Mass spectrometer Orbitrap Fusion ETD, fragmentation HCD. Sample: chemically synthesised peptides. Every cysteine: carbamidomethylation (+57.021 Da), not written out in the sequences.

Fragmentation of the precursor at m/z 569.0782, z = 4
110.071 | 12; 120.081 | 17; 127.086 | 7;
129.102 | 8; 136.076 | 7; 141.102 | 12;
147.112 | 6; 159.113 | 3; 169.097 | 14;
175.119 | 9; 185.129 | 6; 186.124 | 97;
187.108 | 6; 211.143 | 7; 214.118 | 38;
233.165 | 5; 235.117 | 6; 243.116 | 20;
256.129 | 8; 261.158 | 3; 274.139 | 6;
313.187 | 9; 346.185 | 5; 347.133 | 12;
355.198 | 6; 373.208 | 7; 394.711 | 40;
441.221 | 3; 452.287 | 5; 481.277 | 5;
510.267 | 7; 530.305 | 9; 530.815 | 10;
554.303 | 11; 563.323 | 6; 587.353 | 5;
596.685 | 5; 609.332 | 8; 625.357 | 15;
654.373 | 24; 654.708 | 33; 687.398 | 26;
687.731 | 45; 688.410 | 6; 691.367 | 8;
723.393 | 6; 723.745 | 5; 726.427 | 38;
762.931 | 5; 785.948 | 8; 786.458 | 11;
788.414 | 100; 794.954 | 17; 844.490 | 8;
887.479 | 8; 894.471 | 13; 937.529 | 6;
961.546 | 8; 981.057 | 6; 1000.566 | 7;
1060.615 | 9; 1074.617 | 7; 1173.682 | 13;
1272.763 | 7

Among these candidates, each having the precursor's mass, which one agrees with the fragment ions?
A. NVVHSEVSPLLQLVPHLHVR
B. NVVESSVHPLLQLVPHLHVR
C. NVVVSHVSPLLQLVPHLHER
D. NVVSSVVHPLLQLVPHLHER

Pick D, NVVSSVVHPLLQLVPHLHER. Totals of matched b and y ions: 7 for A, 7 for B, 16 for C and 19 for D.

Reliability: secure
Fragment annotation:
y1: 175.119
y3: 441.221
y4: 554.303
y5: 691.367
y5++: 346.185
y6: 788.414
y6++: 394.711
y7: 887.479
y8: 1000.566
y12++: 726.427
y13++: 794.954
y13+++: 530.305
y14++: 844.490
y16+++: 625.357
y17++: 981.057
y17+++: 654.373
y18+++: 687.398
b2: 214.118
b3: 313.187
y13-H2O++: 785.948
a2: 186.124
int VS-CO: 159.113
int VS-H2O: 169.097
int VS: 187.108
int PL: 211.143
int HP: 235.117
int VSS-H2O: 256.129
int VSS: 274.139
int VVSS: 373.208
int PLLQ: 452.287
imm H: 110.071
y17+++ M+1: 654.708
y18+++ M+1: 687.731
y13-H2O++ M+1: 786.458